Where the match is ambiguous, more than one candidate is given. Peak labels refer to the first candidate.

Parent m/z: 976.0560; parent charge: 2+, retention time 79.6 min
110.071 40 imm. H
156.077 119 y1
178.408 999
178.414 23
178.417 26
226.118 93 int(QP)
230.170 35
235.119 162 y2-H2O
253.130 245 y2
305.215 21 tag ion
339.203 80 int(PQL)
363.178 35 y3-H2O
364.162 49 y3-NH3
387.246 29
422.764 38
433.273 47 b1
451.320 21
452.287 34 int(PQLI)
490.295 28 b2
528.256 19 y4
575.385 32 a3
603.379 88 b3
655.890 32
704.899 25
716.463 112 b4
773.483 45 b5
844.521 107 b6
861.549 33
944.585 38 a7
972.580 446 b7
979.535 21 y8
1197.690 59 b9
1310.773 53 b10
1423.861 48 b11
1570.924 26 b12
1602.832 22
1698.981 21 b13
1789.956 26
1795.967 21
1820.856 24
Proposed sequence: (+304.21)-QGILGAQPQLIFQPH - almost certain
Calculated monoisotopic mass: 1950.1012 Da
Precursor mass error: -1.9 ppm
Matched intensity: 60%
Cleavages seen: 13 of 14
Source protein: Cell cycle and apoptosis regulator protein 2 (CCAR2, Q8N163)
Position in protein: 139-153
Protein's organism: Homo sapiens
Specificity: one end was not made by the enzyme

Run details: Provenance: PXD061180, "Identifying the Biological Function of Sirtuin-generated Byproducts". Organism(s): Homo sapiens. Sample details: strain: HCT116; material: cell lysate; extract: soluble fraction after 48-58 °C heat gradient; multiplexed treatments: water control, O-acetyl-ADP-ribose, ADP-ribose, nicotinamide, NAD, AMP (1 mM each). Digestion enzyme: trypsin. MS instrument: Orbitrap Fusion Lumos | fragmentation: HCD.